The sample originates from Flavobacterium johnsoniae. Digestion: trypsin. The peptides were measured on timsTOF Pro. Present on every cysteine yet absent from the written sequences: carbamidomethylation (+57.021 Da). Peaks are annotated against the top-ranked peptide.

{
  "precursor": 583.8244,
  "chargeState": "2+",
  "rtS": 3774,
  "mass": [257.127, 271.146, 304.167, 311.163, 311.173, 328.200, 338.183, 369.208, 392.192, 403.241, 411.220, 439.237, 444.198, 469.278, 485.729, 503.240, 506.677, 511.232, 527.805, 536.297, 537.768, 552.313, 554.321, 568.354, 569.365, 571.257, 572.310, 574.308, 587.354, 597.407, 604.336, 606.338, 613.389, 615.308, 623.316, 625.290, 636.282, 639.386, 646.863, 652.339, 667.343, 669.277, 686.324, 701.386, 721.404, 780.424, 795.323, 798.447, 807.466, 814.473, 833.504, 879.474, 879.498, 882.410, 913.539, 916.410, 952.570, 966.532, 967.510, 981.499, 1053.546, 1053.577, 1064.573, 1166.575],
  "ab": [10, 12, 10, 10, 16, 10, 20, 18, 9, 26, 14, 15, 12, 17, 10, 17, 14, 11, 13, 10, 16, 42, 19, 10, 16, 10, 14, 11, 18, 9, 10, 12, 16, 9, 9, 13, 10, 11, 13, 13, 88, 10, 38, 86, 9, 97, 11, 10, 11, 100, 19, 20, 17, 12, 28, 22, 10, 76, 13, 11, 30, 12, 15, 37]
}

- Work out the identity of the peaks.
    338.183 y2
  439.237 y3
  552.313 y4
  667.343 y5
  780.424 y6
  879.498 y7
  966.532 y8
  1053.546 y9
  369.208 b4-H2O

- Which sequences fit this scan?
  LSSVLDITYR [firm, 99%]